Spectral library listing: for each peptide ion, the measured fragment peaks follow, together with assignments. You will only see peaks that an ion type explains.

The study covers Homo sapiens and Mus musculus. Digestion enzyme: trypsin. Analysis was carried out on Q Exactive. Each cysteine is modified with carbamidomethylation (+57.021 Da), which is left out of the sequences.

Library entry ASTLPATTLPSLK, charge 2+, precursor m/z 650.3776
#1 242.113;100 (b3-H2O+)
#2 927.549;90 (y9+)
#3 444.281;64 (y4+)
#4 260.123;27 (b3+)
#5 464.279;22 (y9++)
#6 129.102;21 (y1-H2O+)
#7 759.461;19 (y7+)
#8 355.197;18 (b4-H2O+)
#9 147.112;15 (y1+)
#10 830.500;13 (y8+)
#11 130.086;10 (y1-NH3+)
#12 347.229;9 (y3+)
#13 484.277;9 (internal PATTL)
#14 455.270;7 (y9-H2O++)
#15 658.409;7 (y6+)
#16 298.175;6 (internal LPS)
#17 371.191;6 (internal PATT)
#18 252.133;6 (internal PAT-H2O)
#19 280.164;5 (internal LPS-H2O)
#20 270.144;5 (internal PAT)
#21 557.362;5 (y5+)
#22 426.271;4 (y4-H2O+)
#23 159.076;4 (b2+)
#24 260.196;2 (y2+)
#25 909.536;2 (y9-H2O+)
Posterior probability: 99%

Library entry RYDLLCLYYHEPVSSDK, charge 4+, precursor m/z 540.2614
#1 548.281;100 (b4+)
#2 435.197;81 (b3+)
#3 632.323;44 (y6+)
#4 136.075;42 (imm Y)
#5 133.043;40 (imm C(cam))
#6 661.365;38 (b5+)
#7 246.126;34 (internal LC-CO)
#8 110.071;26 (imm H)
#9 129.102;22 (y1-H2O+)
#10 449.716;18 (y8++)
#11 612.779;18 (y10++)
#12 147.112;18 (y1+)
#13 274.121;17 (internal LC)
#14 898.419;15 (y8+)
#15 531.248;15 (y9++)
#16 749.334;14 (y12++)
#17 437.188;13 (internal CLY)
#18 761.367;13 (y7+)
#19 669.321;12 (y11++)
#20 130.086;11 (y1-NH3+)
#21 1061.479;11 (y9+)
#22 267.108;11 (internal HE)
#23 821.396;10 (b6+)
#24 743.352;9 (y7-H2O+)
#25 301.127;9 (internal YH)
#26 249.159;8 (internal LY-CO)
#27 262.139;8 (y2+)
#28 349.171;8 (y3+)
#29 430.171;7 (internal YHE)
#30 277.154;7 (internal LY)
#31 197.128;6 (internal PV)
#32 169.133;6 (internal PV-CO)
#33 520.285;5 (a4+)
#34 102.055;5 (imm E)
#35 1224.548;4 (y10+)
#36 740.824;4 (y12-NH3++)
#37 486.218;4 (internal PVSSD)
#38 273.133;3 (internal YH-CO)
#39 249.098;3 (internal HE-H2O)
#40 793.400;3 (a6+)
#41 614.308;2 (y6-H2O+)
#42 112.087;2 (imm R-NH3)
#43 239.113;1 (internal HE-CO)
#44 603.775;1 (y10-H2O++)
Posterior probability: 99%

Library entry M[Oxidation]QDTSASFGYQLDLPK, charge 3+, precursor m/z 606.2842
#1 120.081;100 (imm F)
#2 136.075;61 (imm Y)
#3 244.165;42 (y2+)
#4 129.102;17 (y1-H2O+)
#5 933.503;17 (y8+)
#6 101.071;15 (imm Q)
#7 585.359;14 (y5+)
#8 147.113;12 (y1+)
#9 713.418;12 (y6+)
#10 719.263;9 (b7-H2O+)
#11 357.248;9 (y3+)
#12 130.086;9 (y1-NH3+)
#13 292.127;8 (internal YQ)
#14 472.271;7 (y4+)
#15 876.474;7 (y7+)
#16 207.112;7 (internal SF-CO)
#17 696.394;7 (y6-NH3+)
#18 276.101;7 (b2+)
#19 492.175;6 (b4+)
#20 226.154;6 (y2-H2O+)
#21 391.127;6 (b3+)
#22 357.175;5 (internal QLD)
#23 561.194;5 (b5-H2O+)
#24 650.246;4 (b6+)
#25 235.107;4 (internal SF)
#26 941.369;4 (b9+)
#27 737.275;4 (b7+)
#28 242.149;3 (internal QL)
#29 349.149;2 (internal GYQ)
#30 104.053;2 (imm M)
#31 348.209;2 (y6-H2O++)
#32 579.205;2 (b5+)
Posterior probability: 99%

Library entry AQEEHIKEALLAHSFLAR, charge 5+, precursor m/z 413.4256
#1 110.071;100 (imm H)
#2 593.338;62 (y5+)
#3 365.703;48 (y6++)
#4 120.081;45 (imm F)
#5 359.238;37 (y3+)
#6 175.118;35 (y1+)
#7 246.155;29 (y2+)
#8 457.761;27 (y8++)
#9 401.221;26 (y7++)
#10 506.305;25 (y4+)
#11 730.398;19 (y6+)
#12 101.071;17 (imm Q)
#13 102.055;14 (imm E)
#14 183.076;14 (b2-NH3+)
#15 200.103;14 (b2+)
#16 392.213;14 (y7-H2O++)
#17 356.698;13 (y6-H2O++)
#18 448.759;12 (y8-H2O++)
#19 474.725;6 (b8-NH3++)
#20 322.188;6 (internal LAH)
#21 158.092;6 (y1-NH3+)
#22 229.128;5 (y2-NH3+)
#23 801.428;5 (y7+)
#24 614.349;4 (y11++)
#25 112.087;3 (imm R-NH3)
Posterior probability: 99%

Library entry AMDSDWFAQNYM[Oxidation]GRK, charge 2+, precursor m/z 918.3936
#1 175.089;100 (a2+)
#2 983.461;91 (y8+)
#3 1066.534;89 (y9-CH4SO+)
#4 203.084;78 (b2+)
#5 159.091;64 (imm W)
#6 912.432;55 (y7+)
#7 520.166;44 (b5+)
#8 720.372;34 (y6-CH4SO+)
#9 886.392;32 (prec-CH4SO++)
#10 784.376;32 (y6+)
#11 1130.521;30 (y9+)
#12 147.112;29 (y1+)
#13 658.813;28 (y10++)
#14 360.233;27 (y3+)
#15 129.102;26 (y1-H2O+)
#16 760.338;26 (y12++ M+1)
#17 443.272;26 (y4-CH4SO+)
#18 759.833;24 (y12++)
#19 626.813;22 (y10-CH4SO++)
#20 507.270;22 (y4+)
#21 130.086;18 (y1-NH3+)
Posterior probability: 99%

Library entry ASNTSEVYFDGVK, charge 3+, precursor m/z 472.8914
#1 136.075;100 (imm Y)
#2 728.359;44 (y6+)
#3 120.081;43 (imm F)
#4 565.297;41 (y5+)
#5 303.202;30 (y3+)
#6 129.102;23 (y1-H2O+)
#7 418.228;23 (y4+)
#8 147.112;21 (y1+)
#9 102.055;12 (imm E)
#10 283.144;12 (internal YF-CO)
#11 572.229;12 (b6-H2O+)
#12 320.123;11 (internal FDG)
#13 130.086;11 (y1-NH3+)
#14 374.163;8 (b4+)
#15 827.430;8 (y7+)
#16 216.097;8 (internal NT)
#17 131.081;7 (a2+)
#18 573.219;7 (b6-NH3+)
#19 483.183;6 (internal YFDG)
#20 199.071;6 (internal SE-H2O)
#21 159.076;6 (b2+)
#22 426.166;5 (internal YFD)
#23 303.130;5 (internal SNT)
#24 171.076;5 (internal TS-H2O)
#25 590.238;5 (b6+)
#26 443.187;5 (b5-H2O+)
#27 285.119;4 (internal SNT-H2O)
#28 217.082;4 (internal SE)
#29 202.081;4 (internal SN)
#30 263.102;4 (internal FD)
#31 356.157;4 (b4-H2O+)
#32 246.179;4 (y2+)
#33 311.138;4 (internal YF)
#34 188.102;4 (internal NT-CO)
#35 672.286;3 (b7-NH3+)
#36 272.123;3 (internal DGV)
#37 198.087;3 (internal NT-H2O)
#38 364.683;3 (y6++)
#39 273.118;3 (b3+)
#40 419.189;2 (internal FDGV)
#41 189.086;2 (internal TS)
#42 346.171;2 (a4+)
#43 671.295;2 (b7-H2O+)
#44 316.151;2 (internal SEV)
#45 400.220;2 (y4-H2O+)
Posterior probability: 99%